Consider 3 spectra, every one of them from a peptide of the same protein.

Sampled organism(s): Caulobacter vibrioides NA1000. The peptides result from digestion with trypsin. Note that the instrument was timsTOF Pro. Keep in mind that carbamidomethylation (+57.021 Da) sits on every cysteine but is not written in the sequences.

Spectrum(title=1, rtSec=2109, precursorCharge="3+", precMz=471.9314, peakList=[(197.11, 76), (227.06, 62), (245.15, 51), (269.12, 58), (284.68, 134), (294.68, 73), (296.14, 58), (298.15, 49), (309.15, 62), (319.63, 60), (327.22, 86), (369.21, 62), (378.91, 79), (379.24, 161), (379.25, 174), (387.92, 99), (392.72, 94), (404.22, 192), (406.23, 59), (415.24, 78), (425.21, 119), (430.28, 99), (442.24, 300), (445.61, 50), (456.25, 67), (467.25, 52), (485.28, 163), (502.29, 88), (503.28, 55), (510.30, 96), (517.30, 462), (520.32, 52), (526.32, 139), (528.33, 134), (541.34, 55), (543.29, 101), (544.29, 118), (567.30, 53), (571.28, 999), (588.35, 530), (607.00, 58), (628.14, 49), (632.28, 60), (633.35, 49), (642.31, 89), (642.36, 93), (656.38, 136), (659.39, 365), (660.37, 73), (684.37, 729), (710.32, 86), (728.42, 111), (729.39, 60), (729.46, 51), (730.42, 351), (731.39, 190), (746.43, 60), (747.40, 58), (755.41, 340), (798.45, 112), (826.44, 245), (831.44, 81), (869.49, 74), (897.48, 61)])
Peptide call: GRIDEIAAALQTR (confidence 0.99)
Peak annotations: y3 (404.22); y4 (517.30); y5 (588.35); y5++ (294.68); y6 (659.39); y7 (730.42); y10++ (544.29); b3 (327.22); b4 (442.24); b5 (571.28); b6 (684.37); b7 (755.41); b8 (826.44); b9 (897.48); y6-NH3 (642.36); b2-NH3 (197.11); b4-NH3 (425.21); a5 (543.29); a6 (656.38); a8 (798.45); a9 (869.49)

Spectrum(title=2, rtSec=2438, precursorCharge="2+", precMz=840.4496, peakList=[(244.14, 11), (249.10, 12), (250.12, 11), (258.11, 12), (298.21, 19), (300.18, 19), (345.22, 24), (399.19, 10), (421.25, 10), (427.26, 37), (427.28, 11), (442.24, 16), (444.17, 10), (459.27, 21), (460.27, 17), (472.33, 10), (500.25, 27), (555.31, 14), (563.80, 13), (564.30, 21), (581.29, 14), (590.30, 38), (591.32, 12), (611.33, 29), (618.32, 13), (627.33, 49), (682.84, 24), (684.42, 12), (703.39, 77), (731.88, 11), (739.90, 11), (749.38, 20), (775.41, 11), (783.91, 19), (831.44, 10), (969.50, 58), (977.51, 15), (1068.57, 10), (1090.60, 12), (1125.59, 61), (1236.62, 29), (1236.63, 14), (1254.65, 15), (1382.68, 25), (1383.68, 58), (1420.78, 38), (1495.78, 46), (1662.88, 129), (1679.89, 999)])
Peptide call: IAIEQGVEHLMNAVR (confidence 0.99)
Peak annotations: y3 (345.22); y4 (459.27); y5 (590.30); y6 (703.39); y8 (969.50); y9 (1068.57); y10 (1125.59); y11++ (627.33); y12 (1382.68); y13 (1495.78); y14++ (783.91); b3 (298.21); b4 (427.26); b5 (555.31); b9 (977.51); b10 (1090.60); b11++ (611.33); y4-NH3 (442.24); y11-NH3 (1236.62); y11-H2O++ (618.32); y12-H2O++ (682.84); y14-NH3++ (775.41); p-H2O++ (831.44); p (1679.89)

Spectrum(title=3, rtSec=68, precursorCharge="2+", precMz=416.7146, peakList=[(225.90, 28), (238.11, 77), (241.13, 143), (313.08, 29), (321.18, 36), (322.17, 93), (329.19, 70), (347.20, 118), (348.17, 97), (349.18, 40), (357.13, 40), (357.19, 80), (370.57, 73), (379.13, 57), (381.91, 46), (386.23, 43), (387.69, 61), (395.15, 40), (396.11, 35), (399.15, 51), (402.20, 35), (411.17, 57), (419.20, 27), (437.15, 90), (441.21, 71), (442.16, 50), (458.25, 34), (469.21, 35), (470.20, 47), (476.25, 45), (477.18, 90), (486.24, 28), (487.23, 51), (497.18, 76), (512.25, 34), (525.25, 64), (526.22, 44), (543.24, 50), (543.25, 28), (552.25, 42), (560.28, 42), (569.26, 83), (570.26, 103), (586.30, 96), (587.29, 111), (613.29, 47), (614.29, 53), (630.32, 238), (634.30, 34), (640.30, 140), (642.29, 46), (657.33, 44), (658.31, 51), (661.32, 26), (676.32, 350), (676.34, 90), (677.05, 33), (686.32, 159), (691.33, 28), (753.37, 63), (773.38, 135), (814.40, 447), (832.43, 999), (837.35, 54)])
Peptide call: REAETAR (confidence 0.90)
Peak annotations: y3 (347.20); y4 (476.25); y6 (676.32); b3 (357.19); b4 (486.24); b5 (587.29); b6 (658.31); b4-NH3 (469.21); b5-H2O (569.26); b5-NH3 (570.26); b6-H2O (640.30); a3 (329.19); p (832.43)

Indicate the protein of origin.
Polar localization protein TipN (tipN, A0A0H3C899).

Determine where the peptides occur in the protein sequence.
REAETAR (72-78), IAIEQGVEHLMNAVR (617-631), GRIDEIAAALQTR (789-801).

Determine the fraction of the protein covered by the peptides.
The sequence coverage is 35 of 882 residues, equal to 4%.